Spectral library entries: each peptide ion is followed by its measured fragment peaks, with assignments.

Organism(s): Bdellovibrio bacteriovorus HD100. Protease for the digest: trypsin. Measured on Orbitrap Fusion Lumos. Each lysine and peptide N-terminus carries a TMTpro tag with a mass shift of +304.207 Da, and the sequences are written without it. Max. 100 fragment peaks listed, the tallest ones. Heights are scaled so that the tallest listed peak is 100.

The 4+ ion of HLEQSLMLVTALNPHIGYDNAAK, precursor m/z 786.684
```
201.12 : 3 (int. SL)
207.12 : 2 (int. PH-CO)
217.14 : 3 (int. LM-CO)
221.64 : 2 (b1(2+))
226.82 : 14
226.83 : 6
235.12 : 10 (int. PH)
245.13 : 3 (int. LM)
254.15 : 3
278.18 : 4 (b2(2+))
305.21 : 3 (tag ion)
328.71 : 5
342.70 : 19 (b3(2+))
348.20 : 3 (int. PHI)
349.16 : 2 (int. NPH)
351.22 : 4
385.24 : 2 (int. LVTA)
392.74 : 6
397.73 : 5 (b4-H2O(2+))
406.73 : 49 (b4(2+))
441.24 : 100 (b5-H2O(2+))
442.27 : 23 (b1)
450.25 : 77 (b5(2+))
451.32 : 23 (y1)
492.79 : 20
497.79 : 79 (b6-H2O(2+))
506.79 : 47 (b6(2+))
517.37 : 7
522.36 : 15 (y2)
555.36 : 12 (b2)
558.31 : 4
572.31 : 34 (b7(2+))
593.39 : 6 (y3)
628.85 : 15 (b8(2+))
646.85 : 15 (y9(2+))
673.45 : 9
684.40 : 18 (b3)
695.37 : 39 (y10(2+))
707.44 : 12 (y4)
719.42 : 2
719.90 : 5 (b10-H2O(2+))
733.40 : 2
747.41 : 5
808.94 : 5 (y12(2+))
809.44 : 5 (y12(2+) iso1)
812.46 : 6 (b4)
822.46 : 8 (y5)
844.45 : 6 (y13(2+))
881.49 : 5 (b5-H2O)
894.98 : 14 (y14(2+))
899.49 : 4 (b5)
922.55 : 2
936.01 : 2 (y15-NH3(2+))
940.44 : 2
944.51 : 14 (y15(2+))
981.57 : 2
985.53 : 4 (y6)
994.56 : 3 (b6-H2O)
1001.06 : 3 (y16(2+))
1001.56 : 5 (y16(2+) iso1)
1012.58 : 6 (b6)
1025.52 : 3 (y7-NH3)
1042.55 : 39 (y7)
1066.58 : 3 (y17(2+))
1143.62 : 8 (b7)
1155.63 : 14 (y8)
1180.59 : 1
1229.60 : 2
1234.62 : 3
1292.69 : 7 (y9)
1389.74 : 12 (y10)
1411.85 : 1
1412.87 : 5
1503.79 : 2 (y11)
1627.83 : 1
1628.81 : 2
2339.15 : 1
2394.77 : 1
2947.93 : 1
2980.88 : 2
2981.56 : 5
```
Estimated probability: 99%

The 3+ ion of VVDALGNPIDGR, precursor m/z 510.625
```
175.12 : 15 (y1)
211.14 : 6 (int. PI)
219.13 : 8
226.82 : 79
226.83 : 12
232.14 : 34 (y2)
243.39 : 4
279.16 : 23 (y5(2+))
288.20 : 25
305.21 : 8 (tag ion)
319.15 : 17
342.77 : 5
347.17 : 16 (y3)
357.15 : 5
362.24 : 7
376.29 : 9 (a1)
404.28 : 42 (b1)
435.70 : 8
451.32 : 20
460.25 : 13 (y4)
479.89 : 6
485.22 : 5
485.56 : 6
503.35 : 12 (b2)
522.36 : 15
554.33 : 7
557.30 : 75 (y5)
618.38 : 97 (b3)
637.37 : 7
654.33 : 6 (y6-NH3)
661.42 : 6 (a4)
671.35 : 15 (y6)
689.41 : 100 (b4)
707.31 : 6
728.37 : 39 (y7)
784.42 : 10
797.53 : 5
802.50 : 11 (b5)
859.52 : 13 (b6)
866.90 : 5
942.76 : 5
1117.42 : 6
1155.99 : 8
1402.90 : 5
```
Estimated probability: 99%